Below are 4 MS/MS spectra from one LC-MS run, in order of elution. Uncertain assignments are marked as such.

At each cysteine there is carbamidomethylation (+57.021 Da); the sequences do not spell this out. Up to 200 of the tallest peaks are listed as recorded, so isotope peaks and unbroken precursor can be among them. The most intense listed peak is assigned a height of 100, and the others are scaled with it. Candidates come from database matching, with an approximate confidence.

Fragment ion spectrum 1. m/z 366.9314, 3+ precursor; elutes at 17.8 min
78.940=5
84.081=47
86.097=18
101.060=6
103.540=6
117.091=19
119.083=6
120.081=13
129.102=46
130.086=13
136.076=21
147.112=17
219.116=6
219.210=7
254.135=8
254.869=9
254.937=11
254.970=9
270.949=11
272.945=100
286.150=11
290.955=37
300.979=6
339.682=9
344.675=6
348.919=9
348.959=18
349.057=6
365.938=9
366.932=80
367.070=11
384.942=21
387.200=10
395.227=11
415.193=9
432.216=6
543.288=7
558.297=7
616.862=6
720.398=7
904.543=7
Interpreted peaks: nothing assigned
Likeliest peptide: unidentified

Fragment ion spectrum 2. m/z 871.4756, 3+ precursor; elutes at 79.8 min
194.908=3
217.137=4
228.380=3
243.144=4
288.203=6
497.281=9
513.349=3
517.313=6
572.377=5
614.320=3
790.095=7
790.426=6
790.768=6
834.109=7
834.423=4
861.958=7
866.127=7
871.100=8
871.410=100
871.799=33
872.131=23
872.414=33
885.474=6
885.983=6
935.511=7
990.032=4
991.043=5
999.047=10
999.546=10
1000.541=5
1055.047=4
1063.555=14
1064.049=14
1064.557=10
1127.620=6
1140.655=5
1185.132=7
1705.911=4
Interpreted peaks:
288.203  y2
517.313  y8++
885.474  y14++
999.047  y16++
1063.555  y17++
1127.620  y18++
790.095  y19+++
990.032  y16-H2O++
1055.047  y17-NH3++
217.137  a2
243.144  int NK
790.426  y19+++ isotope
885.983  y14++ isotope
999.546  y16++ isotope
1064.049  y17++ isotope
1064.557  y17++ 2nd isotope
Likeliest peptide: LMNKEQVEEHIVELPHRIELR (very likely, 90%)

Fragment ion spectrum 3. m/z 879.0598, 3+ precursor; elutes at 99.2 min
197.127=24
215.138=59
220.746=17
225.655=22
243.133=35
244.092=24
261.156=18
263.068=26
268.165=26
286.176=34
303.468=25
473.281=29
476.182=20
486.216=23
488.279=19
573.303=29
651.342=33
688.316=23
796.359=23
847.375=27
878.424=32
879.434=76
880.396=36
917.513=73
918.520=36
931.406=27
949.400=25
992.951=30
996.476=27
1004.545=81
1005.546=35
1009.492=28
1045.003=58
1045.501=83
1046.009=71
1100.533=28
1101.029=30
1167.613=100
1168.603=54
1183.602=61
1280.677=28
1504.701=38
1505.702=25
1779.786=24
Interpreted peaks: nothing assigned
Likeliest peptide: no confident match

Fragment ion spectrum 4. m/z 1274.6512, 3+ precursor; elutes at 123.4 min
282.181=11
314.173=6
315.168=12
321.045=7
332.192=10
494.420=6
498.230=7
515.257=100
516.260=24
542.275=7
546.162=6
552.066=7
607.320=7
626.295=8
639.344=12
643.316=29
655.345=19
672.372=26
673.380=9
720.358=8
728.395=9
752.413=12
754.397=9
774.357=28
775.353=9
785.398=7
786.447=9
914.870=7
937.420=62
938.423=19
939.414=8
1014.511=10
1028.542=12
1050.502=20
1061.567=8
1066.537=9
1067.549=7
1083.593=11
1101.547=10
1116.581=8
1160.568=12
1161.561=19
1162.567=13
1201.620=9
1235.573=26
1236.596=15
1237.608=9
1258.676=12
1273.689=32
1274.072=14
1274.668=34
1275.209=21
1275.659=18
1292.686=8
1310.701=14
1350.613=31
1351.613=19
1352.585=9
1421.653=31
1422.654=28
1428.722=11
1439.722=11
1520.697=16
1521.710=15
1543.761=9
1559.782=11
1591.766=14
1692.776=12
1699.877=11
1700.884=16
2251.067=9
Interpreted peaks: nothing assigned
Likeliest peptide: unassigned
Several fragments fit a peptide of similar m/z: INSPLFPNTVAGVIFEPLAFTAVADGQIYMQPNER (3+), giving b3 315.168, y4 515.257, y5 643.316, b6 672.372, y6 774.357, y7 937.420, y8 1050.502, y11 1350.613, y12 1421.653

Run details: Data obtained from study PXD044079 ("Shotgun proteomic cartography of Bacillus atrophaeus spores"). Organism: Bacillus atrophaeus ATCC 9372. Conditions of this sample: strain: ATCC 9372; material: spores; extract: SDS-PAGE single band, trypsin digest. The digest was prepared with trypsin. The spectra were recorded on Q Exactive HF.